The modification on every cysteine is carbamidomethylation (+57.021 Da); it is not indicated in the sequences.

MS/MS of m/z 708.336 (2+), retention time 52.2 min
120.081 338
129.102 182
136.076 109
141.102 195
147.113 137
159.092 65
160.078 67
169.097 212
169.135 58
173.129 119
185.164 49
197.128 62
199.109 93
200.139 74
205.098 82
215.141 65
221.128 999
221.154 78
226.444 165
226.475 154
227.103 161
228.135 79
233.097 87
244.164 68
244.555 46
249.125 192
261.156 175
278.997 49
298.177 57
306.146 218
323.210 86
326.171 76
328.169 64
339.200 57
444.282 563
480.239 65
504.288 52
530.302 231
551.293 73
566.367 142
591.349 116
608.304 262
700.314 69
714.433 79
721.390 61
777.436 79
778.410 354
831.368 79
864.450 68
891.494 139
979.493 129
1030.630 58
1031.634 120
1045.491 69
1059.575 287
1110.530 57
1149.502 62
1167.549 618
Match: TFGMDSWFPSLK
Posterior probability: 99%
Modifications: none | Formula: C67H94N14O18S | Calculated monoisotopic mass: 1414.6591 Da | Bond coverage: 8 of 11
Interpreted peaks: 147.113 -> y1 | 444.282 -> y4 | 591.349 -> y5 | 777.436 -> y6 | 864.450 -> y7 | 979.493 -> y8 | 1110.530 -> y9 | 1167.549 -> y10 | 249.125 -> b2 | 306.146 -> b3 | 129.102 -> y1-H2O | 221.128 -> a2 | 205.098 -> int FG | 298.177 -> int PSL | 120.081 -> Imm-F | 159.092 -> Imm-W
Likely also present: MTLTDGTELTPALGIGAFADK [z=3] - 233.097 -> b2 | 608.304 -> y6 | 721.390 -> y7 | 778.410 -> y8 | 891.494 -> y9

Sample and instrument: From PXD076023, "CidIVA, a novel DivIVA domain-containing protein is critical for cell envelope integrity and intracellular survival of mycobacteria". Peptides were generated by digestion with trypsin. Fragmentation: HCD; instrument: orbitrap.